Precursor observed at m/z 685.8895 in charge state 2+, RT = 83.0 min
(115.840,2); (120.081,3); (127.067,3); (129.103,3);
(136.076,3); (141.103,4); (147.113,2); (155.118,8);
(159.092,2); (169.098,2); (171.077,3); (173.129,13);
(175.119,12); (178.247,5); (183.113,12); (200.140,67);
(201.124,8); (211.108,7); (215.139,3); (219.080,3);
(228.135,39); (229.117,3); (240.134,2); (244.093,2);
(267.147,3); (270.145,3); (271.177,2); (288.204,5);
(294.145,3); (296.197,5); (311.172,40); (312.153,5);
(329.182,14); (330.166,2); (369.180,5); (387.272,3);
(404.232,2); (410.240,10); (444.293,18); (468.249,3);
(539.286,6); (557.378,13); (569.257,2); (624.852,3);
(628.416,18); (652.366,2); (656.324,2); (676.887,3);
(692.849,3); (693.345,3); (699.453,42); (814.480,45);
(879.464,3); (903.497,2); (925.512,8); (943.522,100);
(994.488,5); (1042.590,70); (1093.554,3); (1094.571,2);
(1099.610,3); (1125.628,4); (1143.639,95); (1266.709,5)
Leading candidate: NLTVEDAALGVIR [confident]
Modifications: none
Theoretical neutral mass: 1369.7565 Da
Explained intensity: 86%
Backbone bonds with an ion: 11 of 12
Termini: one end was not made by the enzyme
Order not shown by the fragments: N1-L2
Annotation: int TV-CO = 173.13 | y1 = 175.12 | int TV-H2O = 183.11 | a2 = 200.14 | int TV = 201.12 | b2-NH3 = 211.11 | int LT = 215.14 | b2 = 228.14 | int VE = 229.12 | y2-NH3 = 271.18 | y2 = 288.20 | b3-H2O = 311.17 | b3-NH3 = 312.15 | b3 = 329.18 | int TVE = 330.17 | y3 = 387.27 | b4-H2O = 410.24 | y4 = 444.29 | b5-H2O = 539.29 | y5 = 557.38 | y6 = 628.42 | prec-H2O(2+) = 676.89 | y7 = 699.45 | y8 = 814.48 | y9-H2O = 925.51 | y9 = 943.52 | y10 = 1042.59 | y11-H2O = 1125.63 | y11 = 1143.64

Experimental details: Biological source: Moorella thermoacetica ATCC 39073. Recorded for this sample: strain: ATCC 39073. The digestion used trypsin. The instrument was Orbitrap Fusion Lumos, and the fragmentation method was HCD.